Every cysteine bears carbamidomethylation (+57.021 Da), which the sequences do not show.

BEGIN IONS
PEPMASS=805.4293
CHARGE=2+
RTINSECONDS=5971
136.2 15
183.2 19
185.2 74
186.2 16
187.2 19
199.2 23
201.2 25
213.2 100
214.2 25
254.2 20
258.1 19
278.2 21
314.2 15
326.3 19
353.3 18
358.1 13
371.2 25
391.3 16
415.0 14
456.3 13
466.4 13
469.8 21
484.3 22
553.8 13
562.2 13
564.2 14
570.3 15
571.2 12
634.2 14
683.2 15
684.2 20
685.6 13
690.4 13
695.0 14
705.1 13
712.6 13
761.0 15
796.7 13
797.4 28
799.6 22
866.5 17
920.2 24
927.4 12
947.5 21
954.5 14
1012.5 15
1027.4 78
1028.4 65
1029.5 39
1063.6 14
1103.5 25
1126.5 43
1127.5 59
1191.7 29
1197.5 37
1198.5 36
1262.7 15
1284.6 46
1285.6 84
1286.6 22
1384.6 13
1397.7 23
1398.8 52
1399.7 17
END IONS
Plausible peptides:
1. VLLSAVTENT[Formyl]YLMK, probability 90%
Modifications: formylation on T10 | Chemical formula: C72H120N16O23S | Calculated mass: 1608.8433 Da | Error: +0.5 ppm | Share of listed intensity explained: 40% | Bond coverage: 10 of 13 | Protein match: Vitellogenin 4 precursor (vtg4, A0A8M1NAN4) | Position in protein: 58-71 | Protein's organism: Danio rerio
Marked peaks: 278.2 y2; 391.3 y3; 683.2 y5; 797.4 y6; 1027.4 y8; 1126.5 y9; 1197.5 y10; 1284.6 y11; 1397.7 y12; 213.2 b2; 326.3 b3; 484.3 b5; 684.2 b7; 927.4 b9; 185.2 a2; 456.3 a5; 796.7 precursor-H2O²⁺; 1028.4 y8 M+1

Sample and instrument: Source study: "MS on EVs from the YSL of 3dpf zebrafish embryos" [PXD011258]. The sample analysed here came from Danio rerio. Embryos dissociated with collagenase I; exosomes isolated from supernatant by ultracentrifugation; GFP-trap enrichment; nanoLC C18 100 min gradient on Orbitrap Fusion, HCD with ion trap MS2. The sample: material: extracellular vesicles. Protein digestion was performed with trypsin. Recorded with HCD fragmentation (instrument: LTQ Orbitrap). Low-resolution MS/MS; allow 0.5 m/z on fragment masses.